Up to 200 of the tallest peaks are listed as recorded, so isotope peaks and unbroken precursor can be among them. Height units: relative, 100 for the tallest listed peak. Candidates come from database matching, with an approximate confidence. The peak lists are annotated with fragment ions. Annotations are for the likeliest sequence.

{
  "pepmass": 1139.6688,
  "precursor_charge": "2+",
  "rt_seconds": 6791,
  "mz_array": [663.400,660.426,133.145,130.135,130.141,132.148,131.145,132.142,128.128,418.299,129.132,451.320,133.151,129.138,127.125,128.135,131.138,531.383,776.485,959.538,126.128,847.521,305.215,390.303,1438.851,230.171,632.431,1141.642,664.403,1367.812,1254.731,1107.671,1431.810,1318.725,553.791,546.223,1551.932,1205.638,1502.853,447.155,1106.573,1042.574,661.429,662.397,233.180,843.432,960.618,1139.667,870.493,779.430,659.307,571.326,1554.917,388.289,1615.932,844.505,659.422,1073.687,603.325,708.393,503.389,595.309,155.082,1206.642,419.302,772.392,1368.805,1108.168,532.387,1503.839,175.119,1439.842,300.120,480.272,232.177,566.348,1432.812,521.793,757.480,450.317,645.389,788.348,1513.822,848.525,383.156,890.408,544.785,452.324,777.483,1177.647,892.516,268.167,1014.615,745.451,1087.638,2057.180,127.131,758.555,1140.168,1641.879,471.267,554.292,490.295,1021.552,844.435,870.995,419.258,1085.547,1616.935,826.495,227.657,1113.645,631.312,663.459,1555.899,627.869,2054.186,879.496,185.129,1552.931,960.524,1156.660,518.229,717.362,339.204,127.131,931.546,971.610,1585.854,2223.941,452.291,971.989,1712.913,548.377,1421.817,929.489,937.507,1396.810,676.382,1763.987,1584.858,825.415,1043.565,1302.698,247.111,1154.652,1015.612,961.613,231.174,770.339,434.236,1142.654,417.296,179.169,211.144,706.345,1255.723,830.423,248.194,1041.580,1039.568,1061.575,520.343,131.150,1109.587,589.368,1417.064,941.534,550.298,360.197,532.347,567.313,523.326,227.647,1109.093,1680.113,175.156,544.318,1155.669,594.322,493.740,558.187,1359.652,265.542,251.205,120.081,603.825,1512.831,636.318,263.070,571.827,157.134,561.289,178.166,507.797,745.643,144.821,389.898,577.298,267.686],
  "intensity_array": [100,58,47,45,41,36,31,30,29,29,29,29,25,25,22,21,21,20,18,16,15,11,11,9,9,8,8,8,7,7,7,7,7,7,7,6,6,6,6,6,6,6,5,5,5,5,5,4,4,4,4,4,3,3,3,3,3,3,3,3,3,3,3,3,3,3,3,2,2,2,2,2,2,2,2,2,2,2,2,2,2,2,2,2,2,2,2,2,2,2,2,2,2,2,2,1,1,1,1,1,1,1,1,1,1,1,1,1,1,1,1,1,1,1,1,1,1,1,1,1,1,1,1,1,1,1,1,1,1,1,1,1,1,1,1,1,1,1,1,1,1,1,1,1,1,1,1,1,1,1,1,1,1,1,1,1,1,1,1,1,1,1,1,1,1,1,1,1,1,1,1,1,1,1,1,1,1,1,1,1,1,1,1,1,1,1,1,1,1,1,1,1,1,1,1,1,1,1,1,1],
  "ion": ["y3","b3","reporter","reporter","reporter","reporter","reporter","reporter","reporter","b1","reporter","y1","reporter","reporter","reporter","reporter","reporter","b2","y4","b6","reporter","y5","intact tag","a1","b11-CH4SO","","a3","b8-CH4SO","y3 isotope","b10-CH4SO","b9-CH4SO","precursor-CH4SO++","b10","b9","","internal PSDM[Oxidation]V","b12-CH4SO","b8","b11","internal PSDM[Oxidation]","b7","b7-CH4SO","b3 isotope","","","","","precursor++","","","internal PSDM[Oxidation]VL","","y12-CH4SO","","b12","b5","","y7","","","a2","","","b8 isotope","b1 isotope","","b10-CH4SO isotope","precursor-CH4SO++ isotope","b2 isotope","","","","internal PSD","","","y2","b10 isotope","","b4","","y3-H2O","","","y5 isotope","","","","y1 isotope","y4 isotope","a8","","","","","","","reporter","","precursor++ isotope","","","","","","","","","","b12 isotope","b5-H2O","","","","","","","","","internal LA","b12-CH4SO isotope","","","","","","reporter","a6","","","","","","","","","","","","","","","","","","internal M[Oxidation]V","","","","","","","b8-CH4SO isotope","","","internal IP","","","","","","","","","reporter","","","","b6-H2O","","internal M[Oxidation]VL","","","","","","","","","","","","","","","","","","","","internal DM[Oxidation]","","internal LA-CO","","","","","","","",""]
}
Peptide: [TMTpro]-LLEPSDM[Oxidation]VLLAIPDK[TMTpro] (firm, 99%)
Mods: a TMTpro tag on the N-terminus, oxidation on M7 and a TMTpro tag on K15 | Molecular formula: C91[13C]14H178N18[15N]4O30S | Bond coverage: 14 of 14 | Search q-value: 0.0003 | Neutral mass: 2277.323 Da | Order taken from the database: none

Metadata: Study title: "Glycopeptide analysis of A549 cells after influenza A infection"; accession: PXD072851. Sample conditions: organism: Homo sapiens; influenza A virus; strain: A549; material: cells; fraction: F14. enzyme=trypsin. The spectra were recorded with HCD fragmentation.